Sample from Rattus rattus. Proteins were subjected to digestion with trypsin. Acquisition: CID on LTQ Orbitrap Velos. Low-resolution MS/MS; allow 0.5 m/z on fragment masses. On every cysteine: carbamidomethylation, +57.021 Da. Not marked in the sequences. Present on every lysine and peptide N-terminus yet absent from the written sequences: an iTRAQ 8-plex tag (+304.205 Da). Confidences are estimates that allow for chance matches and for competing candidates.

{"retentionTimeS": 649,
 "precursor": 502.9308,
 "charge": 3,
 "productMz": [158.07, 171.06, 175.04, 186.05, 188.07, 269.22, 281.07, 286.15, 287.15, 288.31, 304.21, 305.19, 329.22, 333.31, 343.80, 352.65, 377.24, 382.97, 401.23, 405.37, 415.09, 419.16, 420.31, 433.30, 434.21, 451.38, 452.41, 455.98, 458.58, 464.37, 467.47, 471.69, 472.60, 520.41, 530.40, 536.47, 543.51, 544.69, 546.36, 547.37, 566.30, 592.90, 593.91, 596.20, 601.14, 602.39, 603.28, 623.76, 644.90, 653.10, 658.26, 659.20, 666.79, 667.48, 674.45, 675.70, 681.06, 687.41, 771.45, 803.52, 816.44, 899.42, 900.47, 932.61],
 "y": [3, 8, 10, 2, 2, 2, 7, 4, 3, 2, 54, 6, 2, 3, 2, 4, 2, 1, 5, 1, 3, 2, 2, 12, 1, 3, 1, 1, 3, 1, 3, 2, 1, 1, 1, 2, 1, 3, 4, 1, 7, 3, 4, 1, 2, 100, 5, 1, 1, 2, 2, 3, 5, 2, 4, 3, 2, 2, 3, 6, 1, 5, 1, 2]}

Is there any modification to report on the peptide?
No, there is none to report.

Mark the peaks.
175.04 y(1); 304.21 y(2); 352.65 y(5)(2+); 433.30 b(1); 546.36 b(2); 674.45 b(3); 803.52 b(4); 602.39 b(7)(2+); 666.79 b(8)(2+); 286.15 y(2)-H2O; 401.23 y(3)-H2O; 434.21 b(1) isotope; 547.37 b(2) isotope

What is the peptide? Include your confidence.
QIQEERDER
Est. probability: 0.99

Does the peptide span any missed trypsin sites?
1 altogether: after R6.

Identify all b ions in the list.
b1, b2, b3, b4, b7 and b8.